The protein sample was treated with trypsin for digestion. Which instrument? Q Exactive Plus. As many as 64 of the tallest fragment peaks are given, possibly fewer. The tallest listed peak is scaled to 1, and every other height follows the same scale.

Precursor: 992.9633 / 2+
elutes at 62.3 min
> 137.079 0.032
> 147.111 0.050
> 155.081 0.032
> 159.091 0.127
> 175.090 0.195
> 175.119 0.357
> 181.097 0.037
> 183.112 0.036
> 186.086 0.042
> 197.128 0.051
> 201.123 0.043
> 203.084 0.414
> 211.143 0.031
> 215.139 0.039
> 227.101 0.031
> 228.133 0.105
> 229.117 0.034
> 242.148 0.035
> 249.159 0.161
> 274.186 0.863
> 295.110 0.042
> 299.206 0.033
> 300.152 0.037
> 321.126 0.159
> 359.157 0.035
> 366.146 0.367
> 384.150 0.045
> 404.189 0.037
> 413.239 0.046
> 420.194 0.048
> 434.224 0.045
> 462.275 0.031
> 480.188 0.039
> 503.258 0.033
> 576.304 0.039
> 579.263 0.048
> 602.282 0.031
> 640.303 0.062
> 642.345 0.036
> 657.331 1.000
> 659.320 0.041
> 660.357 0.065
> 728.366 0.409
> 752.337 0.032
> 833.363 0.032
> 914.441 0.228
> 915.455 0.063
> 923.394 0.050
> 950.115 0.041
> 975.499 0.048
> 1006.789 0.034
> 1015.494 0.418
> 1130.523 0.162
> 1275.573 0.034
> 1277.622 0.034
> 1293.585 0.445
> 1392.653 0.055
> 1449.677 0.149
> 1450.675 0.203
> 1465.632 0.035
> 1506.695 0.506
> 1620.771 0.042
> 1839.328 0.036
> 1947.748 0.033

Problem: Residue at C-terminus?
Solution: Arginine (R).

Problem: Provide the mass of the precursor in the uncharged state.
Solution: It comes to 1983.912 Da, via (m/z − 1.00728) × 2.

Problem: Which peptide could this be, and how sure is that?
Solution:
  AMYIGGVYDTWAPGGGDVR (prob. 0.99)

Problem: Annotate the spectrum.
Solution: internal PG = 155.081, imm W = 159.091, a(2) = 175.090, y(1) = 175.119, b(2) = 203.084, internal IGG = 228.133, y(2) = 274.186, internal MY = 295.110, b(3) = 366.146, internal PGGGD = 384.150, y(5) = 503.258, y(7)-NH3 = 640.303, y(7) = 657.331, y(8) = 728.366, y(9) = 914.441, y(10) = 1015.494, y(11) = 1130.523, y(12)-H2O = 1275.573, y(12) = 1293.585, y(13) = 1392.653, y(14) = 1449.677, y(14) iso1 = 1450.675, y(15) = 1506.695

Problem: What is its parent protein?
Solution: Photosystem II CP43 reaction center protein (psbC, A0A6B9XQU0), residues 177 to 195.

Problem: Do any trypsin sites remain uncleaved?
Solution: No missed sites.

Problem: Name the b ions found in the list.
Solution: b2 and b3.